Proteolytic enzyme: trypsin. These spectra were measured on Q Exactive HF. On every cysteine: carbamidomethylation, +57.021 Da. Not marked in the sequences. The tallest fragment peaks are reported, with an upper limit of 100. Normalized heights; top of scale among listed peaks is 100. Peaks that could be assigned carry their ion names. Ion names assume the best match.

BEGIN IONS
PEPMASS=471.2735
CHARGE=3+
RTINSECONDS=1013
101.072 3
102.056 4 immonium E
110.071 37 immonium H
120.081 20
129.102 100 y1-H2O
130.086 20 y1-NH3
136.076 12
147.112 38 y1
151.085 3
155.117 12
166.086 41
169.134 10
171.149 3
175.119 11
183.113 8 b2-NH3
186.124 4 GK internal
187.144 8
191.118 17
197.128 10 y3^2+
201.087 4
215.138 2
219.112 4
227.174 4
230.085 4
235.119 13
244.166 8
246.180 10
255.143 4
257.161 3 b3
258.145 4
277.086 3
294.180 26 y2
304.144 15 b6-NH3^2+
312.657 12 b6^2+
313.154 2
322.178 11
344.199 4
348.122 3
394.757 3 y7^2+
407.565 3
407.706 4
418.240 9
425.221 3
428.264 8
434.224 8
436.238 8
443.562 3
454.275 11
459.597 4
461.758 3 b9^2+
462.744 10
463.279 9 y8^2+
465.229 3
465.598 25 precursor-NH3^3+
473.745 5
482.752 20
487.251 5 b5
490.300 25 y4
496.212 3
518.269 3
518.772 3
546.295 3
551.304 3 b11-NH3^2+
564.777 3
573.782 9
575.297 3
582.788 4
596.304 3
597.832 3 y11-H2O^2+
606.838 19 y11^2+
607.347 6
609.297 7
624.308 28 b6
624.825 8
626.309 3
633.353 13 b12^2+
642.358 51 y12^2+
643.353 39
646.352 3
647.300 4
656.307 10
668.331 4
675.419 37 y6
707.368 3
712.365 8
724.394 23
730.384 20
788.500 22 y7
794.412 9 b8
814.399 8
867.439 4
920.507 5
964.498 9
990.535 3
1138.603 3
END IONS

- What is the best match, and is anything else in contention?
  KAGTEHLGKPVFK
How sure: 0.99

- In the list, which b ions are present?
  b3, b5, b6, b8, b9 and b12.

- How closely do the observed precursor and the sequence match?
  By calculation the m/z is 471.2734, which means an error of +0.2 ppm.

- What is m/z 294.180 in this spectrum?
  At m/z 294.180 the ion is y2, which denotes the last 2 residues (FK), charge 1+.

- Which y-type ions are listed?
  y1, y2, y3, y4, y6, y7, y8, y11 and y12.